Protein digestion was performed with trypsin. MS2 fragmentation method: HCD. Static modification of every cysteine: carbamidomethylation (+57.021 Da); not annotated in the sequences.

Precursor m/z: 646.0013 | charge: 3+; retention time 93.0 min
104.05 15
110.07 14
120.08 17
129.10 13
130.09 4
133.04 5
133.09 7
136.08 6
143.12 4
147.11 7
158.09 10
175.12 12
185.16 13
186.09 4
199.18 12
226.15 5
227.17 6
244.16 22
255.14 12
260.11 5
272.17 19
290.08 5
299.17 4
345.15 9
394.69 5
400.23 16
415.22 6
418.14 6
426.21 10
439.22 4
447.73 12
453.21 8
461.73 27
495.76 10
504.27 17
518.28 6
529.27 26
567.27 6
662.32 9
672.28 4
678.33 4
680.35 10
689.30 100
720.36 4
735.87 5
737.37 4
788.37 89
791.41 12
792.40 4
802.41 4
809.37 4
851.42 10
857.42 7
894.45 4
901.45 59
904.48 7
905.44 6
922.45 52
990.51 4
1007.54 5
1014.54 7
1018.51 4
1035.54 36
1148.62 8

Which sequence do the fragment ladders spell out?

Taking the precursor at m/z 646.0013 with its charge of 3+, we get a neutral mass of 1934.982 Da.

y ladder, read from the C-terminal end, beginning with water plus a proton (19.018):
y1 175.12: +156.10 = R
y2 272.17: +97.05 = P
y3 400.23: +128.06 = Q
y4 529.27: +129.04 = E
y5 689.30: +160.03 = C(+57.02)
y6 788.37: +99.07 = V
y7 901.45: +113.08 = L/I
y8 1014.54: +113.09 = L/I
MH+ - last y ion: 921.45 = a stretch of undetermined residues

b series, read from the N-terminus, beginning at a proton (1.007):
b? 567.27: +566.26 = a stretch of undetermined residues
b? 680.35: +113.08 = L/I
b? 737.37: +57.02 = G
b? 851.42: +114.05 = N
b? 922.45: +71.03 = A
b? 1035.54: +113.09 = L/I
b? 1148.62: +113.08 = L/I

That gives (566.26 Da)LGNALLVCEQPR; these steps do not settle the rest. L stands for leucine or isoleucine, which have the same mass.

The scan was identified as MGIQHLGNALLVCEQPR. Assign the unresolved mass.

566.26: MGIQH, 566.264 by calculation
The peptide's calculated mass is 1934.982 Da.

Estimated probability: 0.99
Fragment assignments: 104.05 (M immonium), 110.07 (H immonium), 133.04 (C(cam) immonium), 158.09 (y1-NH3), 175.12 (y1), 186.09 (int NA), 199.18 (int LL-CO), 227.17 (int LL), 255.14 (y2-NH3), 260.11 (int VC), 272.17 (y2), 290.08 (int CE), 299.17 (int GIQ), 345.15 (y5^2), 394.69 (y6^2), 400.23 (y3), 418.14 (int CEQ), 426.21 (b8^2), 453.21 (b9-NH3^2), 461.73 (b9^2), 518.28 (b10^2), 529.27 (y4), 567.27 (b5), 672.28 (y5-NH3), 680.35 (b6), 689.30 (y5), 737.37 (b7), 788.37 (y6), 851.42 (b8), 901.45 (y7), 922.45 (b9), 1007.54 (a10), 1014.54 (y8), 1018.51 (b10-NH3), 1035.54 (b10), 1148.62 (b11)